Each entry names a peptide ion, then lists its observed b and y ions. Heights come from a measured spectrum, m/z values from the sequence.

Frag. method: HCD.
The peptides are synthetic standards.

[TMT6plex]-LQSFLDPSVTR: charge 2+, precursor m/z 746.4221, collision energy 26
175.12, 3% y1
343.25, 5% b1
471.31, 3% b2
558.34, 1% b3
559.32, 100% y5
705.41, 2% b4
818.50, 2% b5
933.52, 74% b6
1021.53, 1% y9
1149.59, 2% y10

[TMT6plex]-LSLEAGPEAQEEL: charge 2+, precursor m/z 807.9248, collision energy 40
132.10, 21% y1
261.14, 1% y2
343.25, 31% b1
430.29, 42% b2
543.37, 34% b3
672.41, 100% b4
743.45, 49% b5
800.47, 83% b6
897.52, 2% b7
1026.57, 19% b8
1097.60, 5% b9

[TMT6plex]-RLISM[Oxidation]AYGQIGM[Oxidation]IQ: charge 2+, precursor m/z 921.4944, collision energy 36
147.08, 78% y1
260.16, 76% y2
386.27, 15% b1
407.20, 8% y3
464.22, 5% y4
499.36, 8% b2
540.81, 9% b7^2
569.32, 10% b8^2
577.30, 3% y5
612.44, 16% b3
633.35, 94% b9^2
689.89, 28% b10^2
699.47, 6% b4
718.40, 100% b11^2
791.92, 19% b12^2
846.51, 5% b5
917.54, 6% b6
1080.61, 6% b7
1137.63, 10% b8
1265.69, 15% b9
1378.77, 5% b10
1435.79, 6% b11

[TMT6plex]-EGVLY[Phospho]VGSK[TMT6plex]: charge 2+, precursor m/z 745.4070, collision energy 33
359.21, 100% b1
376.28, 52% y1
416.23, 53% b2
463.31, 30% y2
515.30, 96% b3
520.33, 75% y3
619.40, 40% y4
628.39, 42% b4
862.43, 16% y5
871.42, 21% b5
970.48, 13% b6
975.51, 22% y6
1027.51, 6% b7
1074.58, 4% y7
1114.54, 2% b8
1131.60, 15% y8